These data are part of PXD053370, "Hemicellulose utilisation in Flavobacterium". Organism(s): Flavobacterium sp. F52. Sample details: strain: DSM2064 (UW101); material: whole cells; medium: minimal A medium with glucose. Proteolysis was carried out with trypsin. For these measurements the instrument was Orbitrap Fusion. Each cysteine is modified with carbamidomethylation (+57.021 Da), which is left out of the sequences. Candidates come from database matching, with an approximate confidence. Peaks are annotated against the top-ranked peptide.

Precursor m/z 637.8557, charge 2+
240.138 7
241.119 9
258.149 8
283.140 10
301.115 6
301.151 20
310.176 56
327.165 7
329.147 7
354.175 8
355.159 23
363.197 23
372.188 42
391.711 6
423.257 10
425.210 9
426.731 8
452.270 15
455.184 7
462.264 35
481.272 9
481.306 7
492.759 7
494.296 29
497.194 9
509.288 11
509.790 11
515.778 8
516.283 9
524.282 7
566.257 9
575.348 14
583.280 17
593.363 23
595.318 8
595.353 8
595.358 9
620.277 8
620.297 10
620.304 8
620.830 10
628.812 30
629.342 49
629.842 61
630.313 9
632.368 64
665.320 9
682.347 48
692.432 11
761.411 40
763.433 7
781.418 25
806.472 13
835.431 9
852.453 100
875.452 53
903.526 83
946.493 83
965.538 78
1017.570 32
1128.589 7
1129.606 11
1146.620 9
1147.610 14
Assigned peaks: 310.176 -> y2 +YK, 423.257 -> y3 +L, 494.296 -> y4 +A, 593.363 -> y5 +V, 692.432 -> y6 +V, 806.472 -> y7 +N, 903.526 -> y8 +P, 452.270 -> y8 2+, 1017.570 -> y9 +N, 509.288 -> y9 2+, 1146.620 -> y10 +E, 372.188 -> b3 +KEN, 583.280 -> b5 +PN, 682.347 -> b6 +V, 781.418 -> b7 +V, 852.453 -> b8 +A, 426.731 -> b8 2+, 965.538 -> b9 +L, 1128.589 -> b10 +Y, 240.138 -> b2-H2O, 241.119 -> b2-NH3, 354.175 -> b3-H2O, 355.159 -> b3-NH3, 566.257 -> b5-NH3, 283.140 -> b5-H2O 2+, 665.320 -> b6-NH3, 835.431 -> b8-NH3, 629.342 -> precursor-NH3 2+, 425.210 -> internal NPNV, 455.184 -> internal ENPN, 481.272 -> internal PNVVA, 509.790 -> y9 2+ isotope, 629.842 -> precursor-NH3 2+ isotope
Match: KENPNVVALYK (near certain, 98%)
Elemental formula: C58H95N15O17; Error: -4.9 ppm; Backbone bonds with an ion: 10 of 10; Source protein: TlpA family protein disulfide reductase (EJB19_05715, A0AA94F1A0); Position in protein: 41-51; Neutral mass: 1273.697 Da